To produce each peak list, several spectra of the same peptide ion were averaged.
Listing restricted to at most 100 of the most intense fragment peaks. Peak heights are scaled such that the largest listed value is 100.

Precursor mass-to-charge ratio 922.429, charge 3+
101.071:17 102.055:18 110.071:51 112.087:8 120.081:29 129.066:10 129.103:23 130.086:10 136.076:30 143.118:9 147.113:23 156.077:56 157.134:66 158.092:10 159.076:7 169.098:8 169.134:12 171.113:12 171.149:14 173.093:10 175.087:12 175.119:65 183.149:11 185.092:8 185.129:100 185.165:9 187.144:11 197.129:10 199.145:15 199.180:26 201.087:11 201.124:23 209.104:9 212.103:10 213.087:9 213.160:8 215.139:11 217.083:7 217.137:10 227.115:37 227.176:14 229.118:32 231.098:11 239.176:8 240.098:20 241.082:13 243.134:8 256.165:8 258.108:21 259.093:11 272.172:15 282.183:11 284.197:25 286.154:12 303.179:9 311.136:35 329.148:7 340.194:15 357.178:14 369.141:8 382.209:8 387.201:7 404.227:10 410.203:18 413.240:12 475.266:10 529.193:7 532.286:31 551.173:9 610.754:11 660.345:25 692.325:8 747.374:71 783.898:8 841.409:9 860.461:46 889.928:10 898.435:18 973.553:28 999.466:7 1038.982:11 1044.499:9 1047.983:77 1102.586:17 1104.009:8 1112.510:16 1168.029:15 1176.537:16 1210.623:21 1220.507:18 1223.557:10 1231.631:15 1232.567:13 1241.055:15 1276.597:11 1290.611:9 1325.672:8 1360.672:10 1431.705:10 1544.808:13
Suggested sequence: ALVEEEPSDNDLAEEELLSQGATQR plus a sodium ion in place of a proton (+21.982 Da), site not determined (confidence 99%)
Peak annotations:
y1 175.119
y2 303.179
y3 404.227
y4 475.266
y5 532.286
y6 660.345
y7 747.374
y8 860.461
y9 973.553
y10 1102.586
y11 1231.631
y12 1360.672
y13 1431.705
y14 1544.808
y15++ 841.409
y16++ 898.435
y18++ 999.466
y19++ 1047.983
y20++ 1112.510
b2 185.129
b3 284.197
b4 413.240
y1-NH3 158.092
y2-NH3 286.154
y3-NH3 387.201
y19-H2O++ 1038.982
y21-H2O++ 1168.029
a2 157.134
internal GA 129.066
internal AT 173.093
internal PS 185.092
internal LV-CO 185.165
internal LL-CO 199.180
internal AE 201.087
internal LS 201.124
internal LV 213.160
internal EL-CO 215.139
internal LL 227.176
internal VE 229.118
internal EE-CO 231.098
internal EE-H2O 241.082
internal EL 243.134
internal EE 259.093
internal PSDND[Cation:Na] 551.173
immonium Q 101.071
immonium E 102.055
immonium R-NH3 112.087

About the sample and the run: The biological source of the sample is Escherichia coli. Note that fragmentation was by HCD.